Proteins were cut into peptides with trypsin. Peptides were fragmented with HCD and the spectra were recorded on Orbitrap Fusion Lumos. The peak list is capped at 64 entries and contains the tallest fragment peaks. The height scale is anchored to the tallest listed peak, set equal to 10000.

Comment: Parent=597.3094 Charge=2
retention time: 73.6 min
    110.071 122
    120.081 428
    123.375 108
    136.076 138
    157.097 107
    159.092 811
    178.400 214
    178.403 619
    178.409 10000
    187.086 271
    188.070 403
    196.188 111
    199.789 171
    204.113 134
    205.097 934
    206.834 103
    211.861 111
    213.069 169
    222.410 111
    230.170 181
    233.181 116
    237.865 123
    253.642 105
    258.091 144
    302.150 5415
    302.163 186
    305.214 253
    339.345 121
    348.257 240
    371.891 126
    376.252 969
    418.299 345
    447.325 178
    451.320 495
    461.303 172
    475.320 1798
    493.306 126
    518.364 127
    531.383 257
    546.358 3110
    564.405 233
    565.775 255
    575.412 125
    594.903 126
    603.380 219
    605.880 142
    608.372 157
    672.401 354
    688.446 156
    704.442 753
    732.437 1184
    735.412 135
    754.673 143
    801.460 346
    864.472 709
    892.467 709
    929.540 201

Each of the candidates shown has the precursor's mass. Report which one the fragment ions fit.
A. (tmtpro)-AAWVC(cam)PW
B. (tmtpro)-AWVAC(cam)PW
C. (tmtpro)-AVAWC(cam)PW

C. The b and y ion matches total 5 for A, 5 for B and 7 for C.

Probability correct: 99%
Annotation: 159.092 (imm W); 187.086 (y1-H2O); 205.097 (y1); 258.091 (int(C(cam)P)); 302.150 (y2); 305.214 (whole tag); 348.257 (a1); 376.252 (b1); 447.325 (a2); 475.320 (b2); 518.364 (a3); 546.358 (b3); 704.442 (a4); 732.437 (b4); 864.472 (a5); 892.467 (b5)